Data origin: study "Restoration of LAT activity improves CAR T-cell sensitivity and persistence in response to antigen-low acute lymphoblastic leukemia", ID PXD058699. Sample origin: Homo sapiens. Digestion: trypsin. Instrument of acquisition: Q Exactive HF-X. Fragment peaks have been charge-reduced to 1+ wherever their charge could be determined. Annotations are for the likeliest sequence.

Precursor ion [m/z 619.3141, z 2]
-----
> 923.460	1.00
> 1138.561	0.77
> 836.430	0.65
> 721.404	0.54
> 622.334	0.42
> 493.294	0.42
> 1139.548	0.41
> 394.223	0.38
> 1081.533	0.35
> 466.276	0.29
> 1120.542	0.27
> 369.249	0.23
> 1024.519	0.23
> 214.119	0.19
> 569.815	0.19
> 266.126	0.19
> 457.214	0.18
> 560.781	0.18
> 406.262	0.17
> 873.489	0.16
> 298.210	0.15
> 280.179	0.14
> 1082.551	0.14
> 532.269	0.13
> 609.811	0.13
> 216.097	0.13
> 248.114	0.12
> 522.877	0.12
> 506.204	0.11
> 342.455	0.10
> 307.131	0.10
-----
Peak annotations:
| m/z | ion |
|---|---|
| 280.179 | y2 +EK[Label:2H(4)] |
| 394.223 | y3 +N |
| 493.294 | y4 +V |
| 622.334 | y5 +E |
| 721.404 | y6 +V |
| 836.430 | y7 +D |
| 923.460 | y8 +S |
| 1024.519 | y9 +T |
| 1081.533 | y10 +G |
| 1138.561 | y11 +G |
| 214.119 | b3 +VGG |
| 532.269 | y10-H2O^2 |
| 1120.542 | y11-H2O |
| 560.781 | y11-H2O^2 |
| 216.097 | GGT internal |
Rank 1: VGGTSDVEVNEK[Label:2H(4)]
Assignment confidence: 99%
Formula: C50H80[2H]4N14O22
Monoisotopic mass: 1236.6136 Da
Explained intensity: 68%
Cleavages seen: 10 of 11
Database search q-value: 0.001
Order taken from the database: E11-K12